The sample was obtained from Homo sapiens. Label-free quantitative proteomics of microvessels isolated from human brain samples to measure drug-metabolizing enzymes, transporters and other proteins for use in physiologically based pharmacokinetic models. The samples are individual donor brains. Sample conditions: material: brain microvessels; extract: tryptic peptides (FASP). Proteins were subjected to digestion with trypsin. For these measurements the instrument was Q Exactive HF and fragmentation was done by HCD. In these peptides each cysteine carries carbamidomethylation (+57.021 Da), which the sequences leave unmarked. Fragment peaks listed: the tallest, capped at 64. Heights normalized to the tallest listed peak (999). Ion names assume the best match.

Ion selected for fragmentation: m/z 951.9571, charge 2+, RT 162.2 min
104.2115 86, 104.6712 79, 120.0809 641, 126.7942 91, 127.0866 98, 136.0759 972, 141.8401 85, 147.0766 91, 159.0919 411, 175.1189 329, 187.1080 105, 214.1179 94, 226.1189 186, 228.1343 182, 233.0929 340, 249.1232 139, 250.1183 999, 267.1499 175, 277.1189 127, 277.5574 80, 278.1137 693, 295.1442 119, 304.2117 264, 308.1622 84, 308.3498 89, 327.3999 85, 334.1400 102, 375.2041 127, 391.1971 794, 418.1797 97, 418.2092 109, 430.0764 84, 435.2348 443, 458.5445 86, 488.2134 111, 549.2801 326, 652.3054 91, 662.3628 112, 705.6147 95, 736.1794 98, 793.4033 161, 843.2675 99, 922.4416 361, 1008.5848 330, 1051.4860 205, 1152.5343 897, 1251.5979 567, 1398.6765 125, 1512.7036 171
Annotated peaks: y1 +R 175.1189, y3 +PY 435.2348, y4 +N 549.2801, y5 +I 662.3628, y6 +M 793.4033, y7 +E 922.4416, y8 +E 1051.4860, y9 +T 1152.5343, y10 +V 1251.5979, y11 +F 1398.6765, y12 +N 1512.7036, b2 +NY 278.1137, b3 +L 391.1971, b5 +NF 652.3054, y3-NH3 418.2092, b4-NH3 488.2134, a2 250.1183, int LN 228.1343, int LNF 375.2041, F immonium 120.0809, Y immonium 136.0759
What it could be:
#1 NYLNFVTEEMINPYR [0.99]
Modified residues: none; Elemental formula: C86H127N21O26S; Mass error: +0.8 ppm; Bond coverage: 12 of 14; From protein: Large neutral amino acids transporter small subunit 1 (SLC7A5, Q01650); Termini: one end was not made by the enzyme; Order not fixed by the main ion series: N1-Y2, P13-Y14